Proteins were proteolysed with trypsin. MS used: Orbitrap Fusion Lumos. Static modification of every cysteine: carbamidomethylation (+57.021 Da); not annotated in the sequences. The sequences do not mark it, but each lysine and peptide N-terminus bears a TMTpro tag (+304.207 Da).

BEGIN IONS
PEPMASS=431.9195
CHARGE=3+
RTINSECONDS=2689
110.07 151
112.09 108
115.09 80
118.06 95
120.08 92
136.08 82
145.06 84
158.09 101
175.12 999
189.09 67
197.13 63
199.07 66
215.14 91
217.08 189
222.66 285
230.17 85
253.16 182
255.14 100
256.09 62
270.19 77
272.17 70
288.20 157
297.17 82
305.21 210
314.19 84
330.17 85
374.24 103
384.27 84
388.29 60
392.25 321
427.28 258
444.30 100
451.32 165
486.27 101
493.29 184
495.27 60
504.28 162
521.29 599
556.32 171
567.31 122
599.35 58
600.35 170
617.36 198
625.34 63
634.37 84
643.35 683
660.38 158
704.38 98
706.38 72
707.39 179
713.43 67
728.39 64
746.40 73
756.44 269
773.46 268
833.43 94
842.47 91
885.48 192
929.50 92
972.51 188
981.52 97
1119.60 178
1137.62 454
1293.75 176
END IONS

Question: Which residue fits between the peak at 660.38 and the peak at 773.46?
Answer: The step is 113.08; leucine or isoleucine (L/I) has residue mass 113.08 and matches it.

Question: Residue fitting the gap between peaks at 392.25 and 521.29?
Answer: The spacing of 129.04 matches glutamate (E), whose residue mass is 129.04.

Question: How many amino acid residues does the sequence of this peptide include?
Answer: 8 residues.

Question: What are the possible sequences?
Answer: SEISELRR
Estimated confidence: 0.98

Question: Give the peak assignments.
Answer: imm R-NH3 = 112.09, y1-NH3 = 158.09, y1 = 175.12, internal SE-CO = 189.09, internal SE-H2O = 199.07, internal SE = 217.08, y3 2+ = 222.66, whole tag = 305.21, y2-NH3 = 314.19, internal EIS = 330.17, b1 = 392.25, y3-NH3 = 427.28, y3 = 444.30, internal SELR = 486.27, a2 = 493.29, b2 = 521.29, y4-NH3 = 556.32, b3 = 634.37, y5-NH3 = 643.35, y5 = 660.38, y6-NH3 = 756.44, y6 = 773.46, y7-NH3 = 885.48, p = 1293.75